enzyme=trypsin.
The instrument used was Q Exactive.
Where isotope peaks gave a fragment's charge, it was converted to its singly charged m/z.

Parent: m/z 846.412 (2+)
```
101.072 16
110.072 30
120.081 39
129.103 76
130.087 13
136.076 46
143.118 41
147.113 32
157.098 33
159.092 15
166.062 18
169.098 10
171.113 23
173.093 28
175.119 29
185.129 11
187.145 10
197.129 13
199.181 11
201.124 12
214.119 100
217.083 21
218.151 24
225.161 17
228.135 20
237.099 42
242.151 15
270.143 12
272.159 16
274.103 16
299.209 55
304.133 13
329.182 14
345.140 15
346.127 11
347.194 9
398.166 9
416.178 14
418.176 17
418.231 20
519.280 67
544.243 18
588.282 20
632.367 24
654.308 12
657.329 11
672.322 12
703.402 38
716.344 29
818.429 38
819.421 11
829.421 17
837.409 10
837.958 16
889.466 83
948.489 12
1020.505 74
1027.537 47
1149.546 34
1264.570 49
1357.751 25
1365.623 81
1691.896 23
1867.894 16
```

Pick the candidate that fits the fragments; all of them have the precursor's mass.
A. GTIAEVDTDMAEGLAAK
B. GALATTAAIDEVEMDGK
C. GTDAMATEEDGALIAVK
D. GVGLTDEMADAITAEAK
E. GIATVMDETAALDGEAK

Candidate D.

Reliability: high
Explained peaks: 214.119 [b3], 889.466 [y9], 1365.623 [y13], 129.103 [a2], 1020.505 [y10], 519.280 [y5], 1264.570 [y12], 143.118 [GL-CO internal], 818.429 [y8], 703.402 [y7], 1149.546 [y11], 157.098 [b2], 147.113 [y1], 173.093 [TA internal], 218.151 [y2], 632.367 [y6], 171.113 [GL internal], 217.083 [TD internal], 418.231 [y4], 329.182 [y3-H2O], 130.087 [y1-NH3], 672.322 [b7], 654.308 [b7-H2O], 201.124 [y2-NH3], 185.129 [AI internal], 346.127 [TDE internal], 837.409 [prec-H2O^2], 347.194 [y3]